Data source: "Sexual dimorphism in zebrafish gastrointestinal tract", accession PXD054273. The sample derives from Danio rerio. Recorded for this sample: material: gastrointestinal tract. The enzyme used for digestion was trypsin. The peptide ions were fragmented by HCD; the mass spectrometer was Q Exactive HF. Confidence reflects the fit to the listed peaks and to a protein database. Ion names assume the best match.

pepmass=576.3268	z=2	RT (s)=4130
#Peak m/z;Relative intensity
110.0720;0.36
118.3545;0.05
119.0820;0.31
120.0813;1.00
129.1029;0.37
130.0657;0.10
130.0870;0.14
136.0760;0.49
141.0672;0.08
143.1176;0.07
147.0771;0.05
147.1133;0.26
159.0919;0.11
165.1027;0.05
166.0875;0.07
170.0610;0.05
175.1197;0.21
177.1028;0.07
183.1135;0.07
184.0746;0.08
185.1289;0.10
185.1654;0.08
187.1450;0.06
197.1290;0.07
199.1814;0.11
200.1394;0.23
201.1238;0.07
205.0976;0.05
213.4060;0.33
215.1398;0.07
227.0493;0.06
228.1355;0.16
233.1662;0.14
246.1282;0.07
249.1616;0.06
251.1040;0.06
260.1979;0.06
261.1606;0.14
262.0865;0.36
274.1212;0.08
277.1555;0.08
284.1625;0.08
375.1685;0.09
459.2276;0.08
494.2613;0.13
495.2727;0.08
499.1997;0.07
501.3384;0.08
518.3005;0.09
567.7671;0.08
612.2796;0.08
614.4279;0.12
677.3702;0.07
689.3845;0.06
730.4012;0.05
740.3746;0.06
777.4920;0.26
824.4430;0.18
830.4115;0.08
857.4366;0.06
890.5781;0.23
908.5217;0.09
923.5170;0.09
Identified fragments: 147.1133 is y(1) | 260.1979 is y(2) | 501.3384 is y(5) | 614.4279 is y(6) | 777.4920 is y(7) | 890.5781 is y(8) | 262.0865 is b(2) | 375.1685 is b(3) | 129.1029 is y(1)-H2O | 130.0870 is y(1)-NH3 | 136.0760 is immonium Y
Best candidate: TC[Carbamidomethyl]LYLGALIK, probability 99%
Modifications: carbamidomethylation on C2
Calculated monoisotopic mass: 1150.6420 Da
Bonds covered: 6 of 9
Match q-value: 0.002
Precursor neutral mass: 1150.639 Da
Specificity: one end was not made by the enzyme
Stretches of unproven order: T1-C2, G6-L8